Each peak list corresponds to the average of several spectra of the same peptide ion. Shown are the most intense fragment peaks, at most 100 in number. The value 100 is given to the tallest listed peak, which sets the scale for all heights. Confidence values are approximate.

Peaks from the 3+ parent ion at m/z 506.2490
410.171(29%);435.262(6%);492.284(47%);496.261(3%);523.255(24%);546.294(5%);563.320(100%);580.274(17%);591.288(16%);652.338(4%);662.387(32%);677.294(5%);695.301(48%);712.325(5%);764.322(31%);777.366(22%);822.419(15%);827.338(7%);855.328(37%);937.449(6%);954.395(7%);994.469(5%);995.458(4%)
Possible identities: {"HGSQLGDC[+57.0215]VAGFLR": 0.99}
Molecular formula: C64H101N21O20S | Calculated monoisotopic mass: 1515.7252 Da | Explained intensity: 83% | Order not shown by the fragments: H1-Q4, F12-R14
Fragment annotation: 435.262 [y3] | 492.284 [y4] | 563.320 [y5] | 662.387 [y6] | 822.419 [y7] | 937.449 [y8] | 994.469 [y9] | 410.171 [b4] | 523.255 [b5] | 580.274 [b6] | 695.301 [b7] | 855.328 [b8] | 954.395 [b9] | 546.294 [y5-NH3] | 677.294 [b7-H2O] | 827.338 [a8] | 995.458 [y9 isotope]

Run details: The sample derives from Zea mays. The experiment used CID for fragmentation.